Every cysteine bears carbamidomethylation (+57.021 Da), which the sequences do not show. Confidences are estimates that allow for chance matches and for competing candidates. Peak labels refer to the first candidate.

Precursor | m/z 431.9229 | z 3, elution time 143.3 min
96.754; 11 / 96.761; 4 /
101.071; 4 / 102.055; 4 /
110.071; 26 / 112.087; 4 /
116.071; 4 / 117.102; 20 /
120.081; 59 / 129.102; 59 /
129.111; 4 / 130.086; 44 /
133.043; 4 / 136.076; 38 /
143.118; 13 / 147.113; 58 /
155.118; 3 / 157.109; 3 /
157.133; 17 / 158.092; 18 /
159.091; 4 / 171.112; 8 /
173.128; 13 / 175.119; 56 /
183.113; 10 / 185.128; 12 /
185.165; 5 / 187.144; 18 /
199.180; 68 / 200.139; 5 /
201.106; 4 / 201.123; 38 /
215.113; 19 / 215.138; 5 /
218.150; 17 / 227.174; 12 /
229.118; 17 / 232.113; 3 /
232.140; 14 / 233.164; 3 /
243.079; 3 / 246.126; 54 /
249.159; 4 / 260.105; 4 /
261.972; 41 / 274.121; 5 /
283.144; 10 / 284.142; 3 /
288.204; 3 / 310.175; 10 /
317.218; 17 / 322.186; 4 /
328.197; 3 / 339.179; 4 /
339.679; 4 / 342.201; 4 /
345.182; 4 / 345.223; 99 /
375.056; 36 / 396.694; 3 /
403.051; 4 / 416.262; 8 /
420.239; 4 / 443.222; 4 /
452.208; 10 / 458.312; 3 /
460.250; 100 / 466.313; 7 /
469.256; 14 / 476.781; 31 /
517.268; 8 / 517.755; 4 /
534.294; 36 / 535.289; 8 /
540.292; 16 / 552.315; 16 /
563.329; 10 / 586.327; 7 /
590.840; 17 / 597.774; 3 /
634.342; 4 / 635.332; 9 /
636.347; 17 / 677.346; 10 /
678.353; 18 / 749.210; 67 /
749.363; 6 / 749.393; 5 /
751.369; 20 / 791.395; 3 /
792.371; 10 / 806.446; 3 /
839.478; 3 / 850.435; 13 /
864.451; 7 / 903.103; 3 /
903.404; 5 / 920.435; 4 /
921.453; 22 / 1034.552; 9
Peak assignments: 199.180 [a2]; 129.102 [y1-18]; 147.113 [y1]; 130.086 [y1-17]; 201.123 [y2-17]; 534.294 [y10^2+]; 476.781 [y9^2+]; 590.840 [y11^2+]; 317.218 [y3]; 636.347 [PRPDVA internal]; 218.150 [y2]; 227.174 [b2]; 200.139 [y2-18]; 420.239 [y8^2+]; 342.201 [b3]; 112.087 [R-17 immonium]; 839.478 [y8]
Rank 1: LLDLGPRPDVAK
Probability: 0.99
Mods: none | Molecular formula: C58H100N16O17 | Monoisotopic mass: 1292.7452 Da | Mass error: +1.3 ppm | Bond coverage: 7 of 11 | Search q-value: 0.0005

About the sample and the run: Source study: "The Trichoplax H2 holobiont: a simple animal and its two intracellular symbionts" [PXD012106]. This sample is of Trichoplax sp. H2 origin. The sample: material: whole animals. Protease used: trypsin. MS2 spectra: HCD, acquired on Q Exactive.